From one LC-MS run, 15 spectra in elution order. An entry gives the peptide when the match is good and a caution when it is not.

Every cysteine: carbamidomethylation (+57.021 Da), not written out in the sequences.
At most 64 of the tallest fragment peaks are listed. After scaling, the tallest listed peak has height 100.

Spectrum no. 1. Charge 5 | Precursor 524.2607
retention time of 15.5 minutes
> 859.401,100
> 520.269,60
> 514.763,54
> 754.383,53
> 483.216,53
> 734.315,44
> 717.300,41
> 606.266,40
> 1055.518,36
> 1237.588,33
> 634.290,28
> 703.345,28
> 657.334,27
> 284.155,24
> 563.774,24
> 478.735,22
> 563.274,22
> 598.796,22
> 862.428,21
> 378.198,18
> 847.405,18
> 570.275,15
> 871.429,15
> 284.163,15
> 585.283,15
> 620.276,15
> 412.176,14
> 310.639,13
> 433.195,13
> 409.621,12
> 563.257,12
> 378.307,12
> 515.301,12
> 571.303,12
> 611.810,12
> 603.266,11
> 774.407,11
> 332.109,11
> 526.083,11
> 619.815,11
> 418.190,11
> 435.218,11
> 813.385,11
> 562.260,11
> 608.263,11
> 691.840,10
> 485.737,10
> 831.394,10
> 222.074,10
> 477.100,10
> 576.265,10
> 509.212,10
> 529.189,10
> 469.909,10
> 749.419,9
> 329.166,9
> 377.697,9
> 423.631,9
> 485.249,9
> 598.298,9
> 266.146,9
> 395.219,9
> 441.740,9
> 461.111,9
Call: HHHHAPAAPVSAPAPQAADPHAHHR
Certainty: 0.90
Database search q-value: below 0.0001
From protein: Copper resistance protein B (CCNA_01016, A0A0H3C699)
Measured neutral mass: 2616.267 Da
Order taken from the database: H4-A5, P6-A8, S11-P15, Q16-A18, A22-R25
Identified fragments:
internal PAP: 266.146
b5^2: 310.639
y5^2: 329.166
y6^2: 377.697
b3: 412.176
y7^2: 435.218
b9^2: 478.735
internal HHHA: 483.216
y4: 520.269
y10^2: 570.275
b12-H2O^2: 598.298
b5: 620.276
y5: 657.334
y6: 754.383
y16^2: 831.394
b8: 859.401
y17-NH3^2: 871.429
b10: 1055.518

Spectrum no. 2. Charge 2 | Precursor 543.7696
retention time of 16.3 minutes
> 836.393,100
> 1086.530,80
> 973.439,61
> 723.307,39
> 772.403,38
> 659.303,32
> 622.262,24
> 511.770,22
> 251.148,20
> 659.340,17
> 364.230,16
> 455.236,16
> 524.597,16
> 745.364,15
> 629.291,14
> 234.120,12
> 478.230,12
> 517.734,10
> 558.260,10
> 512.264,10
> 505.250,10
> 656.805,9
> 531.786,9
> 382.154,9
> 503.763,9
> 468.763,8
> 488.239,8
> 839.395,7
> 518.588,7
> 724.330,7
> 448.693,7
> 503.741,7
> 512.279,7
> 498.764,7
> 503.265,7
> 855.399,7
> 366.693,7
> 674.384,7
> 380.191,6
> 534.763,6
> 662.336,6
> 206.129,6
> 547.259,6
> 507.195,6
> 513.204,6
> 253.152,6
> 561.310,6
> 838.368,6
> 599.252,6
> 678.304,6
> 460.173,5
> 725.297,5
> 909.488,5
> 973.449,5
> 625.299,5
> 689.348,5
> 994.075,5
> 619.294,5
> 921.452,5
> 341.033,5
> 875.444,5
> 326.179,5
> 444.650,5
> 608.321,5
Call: IHLTGNM(ox)ER
Certainty: 0.99
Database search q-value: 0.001
From protein: Multicopper oxidase PcoA (CCNA_01015, A0A0H3C598)
Measured neutral mass: 1085.525 Da
Order taken from the database: G5-R9
Identified fragments:
b2: 251.148
b3: 364.230
y8-H2O^2: 478.230
precursor-CH4SO^2: 511.770
precursor-H2O^2: 534.763
y5-CH4SO: 558.260
y5: 622.262
y6: 723.307
y7: 836.393
y8: 973.449
precursor: 1086.530

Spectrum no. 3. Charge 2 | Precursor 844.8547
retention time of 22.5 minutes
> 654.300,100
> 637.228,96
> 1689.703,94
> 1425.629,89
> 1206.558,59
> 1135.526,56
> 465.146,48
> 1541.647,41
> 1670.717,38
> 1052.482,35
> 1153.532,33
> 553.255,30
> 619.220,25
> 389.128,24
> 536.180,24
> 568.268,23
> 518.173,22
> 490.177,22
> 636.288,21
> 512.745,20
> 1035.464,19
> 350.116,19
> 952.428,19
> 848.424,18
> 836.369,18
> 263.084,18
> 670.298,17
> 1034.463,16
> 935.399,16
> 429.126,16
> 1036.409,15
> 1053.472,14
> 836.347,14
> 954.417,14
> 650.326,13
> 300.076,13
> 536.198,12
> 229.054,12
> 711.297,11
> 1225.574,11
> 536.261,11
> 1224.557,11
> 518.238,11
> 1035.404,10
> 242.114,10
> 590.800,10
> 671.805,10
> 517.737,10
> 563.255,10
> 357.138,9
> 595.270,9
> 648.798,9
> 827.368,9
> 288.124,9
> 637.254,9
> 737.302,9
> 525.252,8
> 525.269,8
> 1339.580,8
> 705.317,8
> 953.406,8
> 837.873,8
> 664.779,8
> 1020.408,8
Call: MNAHVTPDSVTADSDE
Certainty: 0.99
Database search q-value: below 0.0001
From protein: Thiazole synthase (thiG, B8GWN0)
Measured neutral mass: 1687.695 Da
Order taken from the database: M1-V5, P7-S9
Identified fragments:
y2: 263.084
y3: 350.116
internal ADSD: 389.128
y4: 465.146
b10-H2O^2: 517.737
y5-H2O: 518.173
b10-NH3^2: 518.238
y5: 536.180
b5: 553.255
b11-H2O^2: 568.268
y6-H2O: 619.220
b6-H2O: 636.288
y6: 637.228
b6: 654.300
b13^2: 670.298
b14-NH3^2: 705.317
precursor-NH3^2: 836.347
b9-H2O: 935.399
b9: 953.406
b10-H2O: 1034.463
y10: 1035.404
b10-NH3: 1035.464
b10: 1052.482
b11-H2O: 1135.526
b11: 1153.532
b12-H2O: 1206.558
b12: 1224.557
b13: 1339.580
y14-H2O: 1425.629
b15: 1541.647

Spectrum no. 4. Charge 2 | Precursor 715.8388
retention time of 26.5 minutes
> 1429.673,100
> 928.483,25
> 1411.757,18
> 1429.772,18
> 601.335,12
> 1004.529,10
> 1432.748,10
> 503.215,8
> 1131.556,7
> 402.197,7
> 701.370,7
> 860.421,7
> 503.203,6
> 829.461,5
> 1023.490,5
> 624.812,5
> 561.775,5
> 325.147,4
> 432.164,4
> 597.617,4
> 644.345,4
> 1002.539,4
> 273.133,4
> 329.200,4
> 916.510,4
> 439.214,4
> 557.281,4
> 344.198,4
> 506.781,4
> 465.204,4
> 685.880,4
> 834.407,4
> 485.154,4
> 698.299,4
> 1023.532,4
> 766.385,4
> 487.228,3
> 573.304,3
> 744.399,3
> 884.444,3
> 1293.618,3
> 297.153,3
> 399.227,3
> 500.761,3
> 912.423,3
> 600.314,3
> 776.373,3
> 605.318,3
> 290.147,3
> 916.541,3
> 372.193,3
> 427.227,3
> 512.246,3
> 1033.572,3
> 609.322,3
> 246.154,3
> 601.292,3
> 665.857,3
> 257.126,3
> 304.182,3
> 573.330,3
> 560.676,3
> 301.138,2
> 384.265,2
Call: HFM(ox)APEEALVDR
Certainty: 0.40
Measured neutral mass: 1429.663 Da
Identified fragments:
y2: 290.147
y3-NH3: 372.193
b3: 432.164
b4: 503.203
y5: 573.330
y8: 928.483
y11: 1293.618

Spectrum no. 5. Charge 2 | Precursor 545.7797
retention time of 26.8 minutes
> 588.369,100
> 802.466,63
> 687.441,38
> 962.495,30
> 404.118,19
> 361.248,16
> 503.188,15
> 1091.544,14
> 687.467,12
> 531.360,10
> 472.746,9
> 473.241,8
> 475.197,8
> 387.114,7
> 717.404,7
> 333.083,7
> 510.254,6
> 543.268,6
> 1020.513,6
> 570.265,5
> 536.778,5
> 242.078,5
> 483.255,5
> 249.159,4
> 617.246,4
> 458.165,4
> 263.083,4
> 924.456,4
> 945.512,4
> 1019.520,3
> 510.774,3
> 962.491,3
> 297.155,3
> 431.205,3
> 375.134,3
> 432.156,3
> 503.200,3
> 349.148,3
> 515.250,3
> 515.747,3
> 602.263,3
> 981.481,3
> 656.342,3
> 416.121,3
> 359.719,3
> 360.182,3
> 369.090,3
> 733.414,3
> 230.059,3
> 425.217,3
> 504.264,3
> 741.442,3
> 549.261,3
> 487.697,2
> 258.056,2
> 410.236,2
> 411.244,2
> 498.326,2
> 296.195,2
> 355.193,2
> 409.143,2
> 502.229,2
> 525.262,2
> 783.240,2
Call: AGCDVGGITLK
Certainty: 0.99
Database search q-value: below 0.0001
From protein: 2-oxoglutarate dehydrogenase E1 component (sucA, A0A0H3C4B5)
Measured neutral mass: 1089.545 Da
Order taken from the database: T9-K11
Identified fragments:
internal GCD: 333.083
y3: 361.248
internal CDV: 375.134
b4: 404.118
internal GCDV: 432.156
y9-H2O^2: 472.746
y9-NH3^2: 473.241
a5: 475.197
b5: 503.188
y10^2: 510.254
y5: 531.360
precursor-H2O^2: 536.778
y6: 588.369
b7: 617.246
y7: 687.441
y8: 802.466
y9: 962.495
y10: 1019.520

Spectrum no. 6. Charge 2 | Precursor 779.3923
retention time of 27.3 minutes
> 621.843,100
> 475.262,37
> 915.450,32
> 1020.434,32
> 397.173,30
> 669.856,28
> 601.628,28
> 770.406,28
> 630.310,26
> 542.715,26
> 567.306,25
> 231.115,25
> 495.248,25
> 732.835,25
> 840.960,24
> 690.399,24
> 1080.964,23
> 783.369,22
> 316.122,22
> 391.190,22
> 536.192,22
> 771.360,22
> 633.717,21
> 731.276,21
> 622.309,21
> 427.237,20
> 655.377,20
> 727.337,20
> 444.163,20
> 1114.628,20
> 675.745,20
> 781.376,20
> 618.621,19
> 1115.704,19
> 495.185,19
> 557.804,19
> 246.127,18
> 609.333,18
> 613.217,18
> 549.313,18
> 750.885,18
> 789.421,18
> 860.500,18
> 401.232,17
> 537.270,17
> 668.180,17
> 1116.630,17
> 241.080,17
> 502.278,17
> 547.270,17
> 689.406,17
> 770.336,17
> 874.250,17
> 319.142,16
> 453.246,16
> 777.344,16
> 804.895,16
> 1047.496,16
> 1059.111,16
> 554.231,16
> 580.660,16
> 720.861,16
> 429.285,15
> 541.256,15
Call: DAEQPSAAVTIGVGSR
Certainty: 0.50
Measured neutral mass: 1556.770 Da
Identified fragments:
y5: 475.262
y12^2: 557.804
y13^2: 621.843
y7: 689.406
b8: 770.336
precursor-H2O^2: 770.406
y12: 1114.628

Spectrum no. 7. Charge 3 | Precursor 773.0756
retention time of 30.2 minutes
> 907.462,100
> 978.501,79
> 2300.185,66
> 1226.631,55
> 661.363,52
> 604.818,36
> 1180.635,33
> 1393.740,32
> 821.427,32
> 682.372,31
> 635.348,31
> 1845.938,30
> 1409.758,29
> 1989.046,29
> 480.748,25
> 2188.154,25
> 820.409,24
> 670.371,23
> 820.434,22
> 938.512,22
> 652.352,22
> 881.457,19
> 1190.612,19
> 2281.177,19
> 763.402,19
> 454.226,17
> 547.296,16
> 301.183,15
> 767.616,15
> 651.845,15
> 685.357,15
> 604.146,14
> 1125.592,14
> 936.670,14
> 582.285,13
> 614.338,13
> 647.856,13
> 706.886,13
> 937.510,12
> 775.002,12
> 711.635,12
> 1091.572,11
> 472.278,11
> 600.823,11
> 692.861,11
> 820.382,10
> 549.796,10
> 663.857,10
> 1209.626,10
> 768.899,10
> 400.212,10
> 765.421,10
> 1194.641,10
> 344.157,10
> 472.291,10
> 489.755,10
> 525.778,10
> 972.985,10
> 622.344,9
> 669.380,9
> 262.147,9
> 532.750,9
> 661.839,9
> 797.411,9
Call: GASIN(deam)GVKPTAQTIASGQYPLSR
Certainty: 0.95
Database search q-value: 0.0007
From protein: Phosphate-binding protein (CCNA_01583, A0A0H3C9T4)
Measured neutral mass: 2316.205 Da
Order taken from the database: G1-I4, G6-Q12, P20-L21, S22-R23
Identified fragments:
y2: 262.147
internal ASGQ: 344.157
y4: 472.291
y9-H2O^2: 480.748
y9^2: 489.755
b7-H2O: 582.285
b13-H2O^2: 604.818
y5: 635.348
y12-H2O^2: 651.845
y12-H2O^2 13C: 652.352
b14-H2O^2: 661.363
b14^2: 670.371
y6: 763.402
b17-H2O^2: 768.899
y7: 820.434
y8: 907.462
y18^2: 937.510
y9: 978.501
y10: 1091.572
b12: 1125.592
b13-NH3: 1209.626
b13: 1226.631
b15-NH3: 1393.740
b19: 1845.938
y19: 1989.046

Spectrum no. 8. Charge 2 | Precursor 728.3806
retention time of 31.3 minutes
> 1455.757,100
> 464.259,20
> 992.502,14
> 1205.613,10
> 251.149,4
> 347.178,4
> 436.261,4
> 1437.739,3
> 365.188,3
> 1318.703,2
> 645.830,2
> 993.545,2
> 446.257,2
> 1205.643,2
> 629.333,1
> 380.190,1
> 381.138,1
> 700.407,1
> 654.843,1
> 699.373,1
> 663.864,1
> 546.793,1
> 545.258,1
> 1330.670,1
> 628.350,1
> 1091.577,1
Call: HLNVPSIYVERE
Certainty: 0.90
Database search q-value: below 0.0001
From protein: Orotate phosphoribosyltransferase (pyrE, B8H621)
Measured neutral mass: 1454.747 Da
Order taken from the database: P5-E12
Identified fragments:
b2: 251.149
b3-H2O: 347.178
b3: 365.188
b4-H2O: 446.257
b4: 464.259
y8: 992.502
y9: 1091.577
y10: 1205.613
y11: 1318.703
precursor: 1455.757

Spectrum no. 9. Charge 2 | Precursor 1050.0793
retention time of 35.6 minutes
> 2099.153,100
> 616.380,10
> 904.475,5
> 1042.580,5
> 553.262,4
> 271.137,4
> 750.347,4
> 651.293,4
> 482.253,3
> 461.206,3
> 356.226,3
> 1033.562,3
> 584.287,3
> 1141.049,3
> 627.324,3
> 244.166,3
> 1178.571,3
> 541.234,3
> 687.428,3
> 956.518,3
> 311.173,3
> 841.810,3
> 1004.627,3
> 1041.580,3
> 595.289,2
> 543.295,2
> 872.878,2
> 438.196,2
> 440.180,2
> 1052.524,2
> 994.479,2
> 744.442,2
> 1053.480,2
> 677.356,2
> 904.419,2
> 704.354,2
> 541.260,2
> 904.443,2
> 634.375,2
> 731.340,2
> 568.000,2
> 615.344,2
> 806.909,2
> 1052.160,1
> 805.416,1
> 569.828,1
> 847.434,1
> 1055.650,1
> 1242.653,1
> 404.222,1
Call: AAAGITDTTNQVVIGAPFKPK
Certainty: 0.90
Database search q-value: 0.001
From protein: Helix-turn-helix DNA-binding protein RodZ (rodZ, A0A0H3C4V7)
Measured neutral mass: 2098.144 Da
Order taken from the database: A1-G4, I5-Q11, P17-K19, P20-K21
Identified fragments:
y2: 244.166
b4: 271.137
y5: 616.380
y6: 687.428
y7: 744.442
precursor-NH3^2: 1041.580
y10: 1055.650
b13: 1242.653
precursor: 2099.153

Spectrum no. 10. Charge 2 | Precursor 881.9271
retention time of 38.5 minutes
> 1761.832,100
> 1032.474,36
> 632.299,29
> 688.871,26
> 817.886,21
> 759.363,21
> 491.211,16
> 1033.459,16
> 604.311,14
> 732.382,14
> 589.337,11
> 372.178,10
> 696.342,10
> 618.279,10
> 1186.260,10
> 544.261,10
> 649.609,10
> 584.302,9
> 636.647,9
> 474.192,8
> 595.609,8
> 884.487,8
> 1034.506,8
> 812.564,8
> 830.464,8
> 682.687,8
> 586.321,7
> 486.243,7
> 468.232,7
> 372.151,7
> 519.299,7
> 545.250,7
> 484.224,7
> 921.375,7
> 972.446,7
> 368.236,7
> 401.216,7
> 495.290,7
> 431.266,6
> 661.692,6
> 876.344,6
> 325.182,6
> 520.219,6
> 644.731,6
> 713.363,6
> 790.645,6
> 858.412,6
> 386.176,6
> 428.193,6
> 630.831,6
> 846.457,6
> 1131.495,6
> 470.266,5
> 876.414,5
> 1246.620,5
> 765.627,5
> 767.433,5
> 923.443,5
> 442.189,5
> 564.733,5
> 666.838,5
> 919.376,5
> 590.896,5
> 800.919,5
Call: AGGADFLVLCTNTMHR
Certainty: 0.90
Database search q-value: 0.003
From protein: Aspartate racemase (CCNA_03387, A0A0H3CBG5)
Measured neutral mass: 1761.840 Da
Order taken from the database: A1-G2, G3-D5, F6-L7, T11-N12, T13-R16
Identified fragments:
b5: 372.151
y4: 544.261
b7: 632.299
y11^2: 696.342
b8-H2O: 713.363
y6: 759.363
y14^2: 817.886
y7: 919.376
y8: 1032.474

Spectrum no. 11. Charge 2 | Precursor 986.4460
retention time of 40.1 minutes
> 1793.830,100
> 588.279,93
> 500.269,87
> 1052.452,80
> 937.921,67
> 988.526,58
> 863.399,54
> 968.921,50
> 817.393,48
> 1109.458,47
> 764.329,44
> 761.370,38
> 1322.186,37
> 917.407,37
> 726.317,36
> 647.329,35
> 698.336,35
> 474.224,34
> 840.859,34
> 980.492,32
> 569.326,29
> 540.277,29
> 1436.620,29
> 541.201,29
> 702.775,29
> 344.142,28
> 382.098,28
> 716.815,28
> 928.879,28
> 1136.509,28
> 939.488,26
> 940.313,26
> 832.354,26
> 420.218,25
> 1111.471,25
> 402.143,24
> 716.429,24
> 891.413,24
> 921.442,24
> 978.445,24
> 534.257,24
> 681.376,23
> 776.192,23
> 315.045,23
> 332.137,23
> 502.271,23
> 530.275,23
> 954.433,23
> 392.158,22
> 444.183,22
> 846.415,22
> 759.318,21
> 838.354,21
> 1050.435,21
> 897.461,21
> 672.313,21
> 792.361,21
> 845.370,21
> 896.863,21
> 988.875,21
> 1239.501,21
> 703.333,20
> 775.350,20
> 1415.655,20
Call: VTDAIDTFGGGTANLM(ox)NVC
Certainty: 0.75
Measured neutral mass: 1970.877 Da
Identified fragments:
y3: 392.158
b5: 500.269
y5-CH4SO: 588.279
b7-H2O: 698.336
b8: 863.399
precursor-CH4SO^2: 954.433
y10: 1052.452
y11: 1109.458
y12-NH3: 1239.501
b15-H2O: 1415.655
b18: 1793.830

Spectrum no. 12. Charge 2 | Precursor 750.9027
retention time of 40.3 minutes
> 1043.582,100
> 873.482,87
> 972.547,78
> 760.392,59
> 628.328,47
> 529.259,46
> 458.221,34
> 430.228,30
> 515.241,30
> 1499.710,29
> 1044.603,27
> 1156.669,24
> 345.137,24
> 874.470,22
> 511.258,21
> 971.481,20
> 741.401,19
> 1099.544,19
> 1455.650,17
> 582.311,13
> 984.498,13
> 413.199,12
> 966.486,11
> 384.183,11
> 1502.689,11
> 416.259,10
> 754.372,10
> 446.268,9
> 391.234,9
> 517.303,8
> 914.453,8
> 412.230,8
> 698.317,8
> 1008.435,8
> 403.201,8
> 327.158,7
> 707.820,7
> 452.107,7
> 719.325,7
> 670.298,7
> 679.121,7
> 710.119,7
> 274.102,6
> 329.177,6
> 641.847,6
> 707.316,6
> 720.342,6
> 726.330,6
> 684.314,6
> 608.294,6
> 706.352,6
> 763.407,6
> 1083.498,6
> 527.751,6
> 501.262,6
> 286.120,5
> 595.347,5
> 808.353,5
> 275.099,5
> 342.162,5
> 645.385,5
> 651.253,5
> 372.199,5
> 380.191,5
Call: TGDAIAVLDQAGTLR
Certainty: 0.99
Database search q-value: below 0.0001
From protein: Autotransporter protein (CCNA_00290, A0A0H3C5K7)
Measured neutral mass: 1499.791 Da
Order taken from the database: T1-D3, D9-Q10, G12-R15
Identified fragments:
b3: 274.102
b4: 345.137
a5: 430.228
y4: 446.268
b5: 458.221
a6: 501.262
b6-H2O: 511.258
y5: 517.303
b6: 529.259
b7: 628.328
b8: 741.401
y7: 760.392
y8: 873.482
b10-H2O: 966.486
y9: 972.547
b10: 984.498
y10: 1043.582
y11: 1156.669

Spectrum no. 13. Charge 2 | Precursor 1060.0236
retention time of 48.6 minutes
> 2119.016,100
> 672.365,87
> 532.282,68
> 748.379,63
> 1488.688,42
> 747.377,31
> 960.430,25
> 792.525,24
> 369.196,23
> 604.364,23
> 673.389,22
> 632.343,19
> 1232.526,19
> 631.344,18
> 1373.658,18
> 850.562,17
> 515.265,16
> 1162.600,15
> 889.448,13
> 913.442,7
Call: VVFADVDPDSGLMTPDTLAR
Certainty: 0.60
Measured neutral mass: 2118.033 Da
Identified fragments:
b5: 532.282
b6: 631.344
y6: 672.365
y13: 1373.658
y14: 1488.688

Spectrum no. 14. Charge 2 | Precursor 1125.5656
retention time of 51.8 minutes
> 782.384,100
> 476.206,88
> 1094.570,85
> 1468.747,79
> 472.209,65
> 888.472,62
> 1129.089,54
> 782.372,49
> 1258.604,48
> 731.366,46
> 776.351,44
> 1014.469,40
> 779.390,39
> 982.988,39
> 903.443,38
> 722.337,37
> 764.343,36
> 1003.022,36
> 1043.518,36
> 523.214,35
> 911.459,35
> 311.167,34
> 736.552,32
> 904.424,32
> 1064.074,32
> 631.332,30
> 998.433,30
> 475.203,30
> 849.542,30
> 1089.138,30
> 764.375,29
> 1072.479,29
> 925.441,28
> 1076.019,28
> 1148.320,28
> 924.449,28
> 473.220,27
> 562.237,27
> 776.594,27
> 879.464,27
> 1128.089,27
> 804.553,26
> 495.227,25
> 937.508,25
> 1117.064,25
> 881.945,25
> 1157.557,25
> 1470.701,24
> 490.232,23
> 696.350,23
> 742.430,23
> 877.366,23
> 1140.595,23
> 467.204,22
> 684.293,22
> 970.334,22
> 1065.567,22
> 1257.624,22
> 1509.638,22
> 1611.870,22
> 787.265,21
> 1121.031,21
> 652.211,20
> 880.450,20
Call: AQSNAPNVPLTPGVQTISPMPM
Certainty: 0.90
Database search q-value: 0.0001
From protein: Multicopper oxidase PcoA (CCNA_01015, A0A0H3C598)
Measured neutral mass: 2249.117 Da
Order taken from the database: A1-A5, P6-V8, P9-L10, P12-V14, Q15-I17, P19-M22
Identified fragments:
b5: 472.209
y4: 475.203
y5: 562.237
b8-H2O: 764.375
b8: 782.384
y8: 904.424
precursor-NH3^2: 1117.064
y11: 1157.557
y12: 1258.604
y14: 1468.747

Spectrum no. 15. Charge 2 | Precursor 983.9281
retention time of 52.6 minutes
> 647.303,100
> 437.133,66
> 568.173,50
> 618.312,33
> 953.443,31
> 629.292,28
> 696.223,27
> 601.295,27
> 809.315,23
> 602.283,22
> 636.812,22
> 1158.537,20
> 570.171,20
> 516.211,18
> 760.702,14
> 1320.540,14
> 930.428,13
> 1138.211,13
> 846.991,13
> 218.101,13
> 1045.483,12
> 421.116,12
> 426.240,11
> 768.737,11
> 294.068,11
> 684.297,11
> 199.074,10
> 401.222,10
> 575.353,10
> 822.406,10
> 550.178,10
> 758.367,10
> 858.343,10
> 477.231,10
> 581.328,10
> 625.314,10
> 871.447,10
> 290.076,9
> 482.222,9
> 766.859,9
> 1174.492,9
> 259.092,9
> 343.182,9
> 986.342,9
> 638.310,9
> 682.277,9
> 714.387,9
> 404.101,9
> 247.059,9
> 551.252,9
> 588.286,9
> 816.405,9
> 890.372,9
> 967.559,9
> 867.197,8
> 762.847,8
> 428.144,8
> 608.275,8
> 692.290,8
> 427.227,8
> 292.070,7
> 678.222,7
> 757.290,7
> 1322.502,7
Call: FVGDDIPADDLLQMCEE
Certainty: 0.90
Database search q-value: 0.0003
From protein: Threonine synthase (CCNA_03510, A0A0H3CCG0)
Measured neutral mass: 1965.842 Da
Order taken from the database: F1-I6, P7-L11, L12-Q13, C15-E17
Identified fragments:
y2-H2O: 259.092
y3: 437.133
b5-H2O: 516.211
y4: 568.173
internal PADDLL: 625.314
b6-H2O: 629.292
b6: 647.303
y5-H2O: 678.222
y6: 809.315
b11: 1158.537
y11: 1320.540

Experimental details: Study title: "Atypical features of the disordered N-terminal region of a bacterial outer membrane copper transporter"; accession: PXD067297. Species of origin: Caulobacter vibrioides NA1000. The digesting enzyme was trypsin. Mass spectrometer used: timsTOF Pro.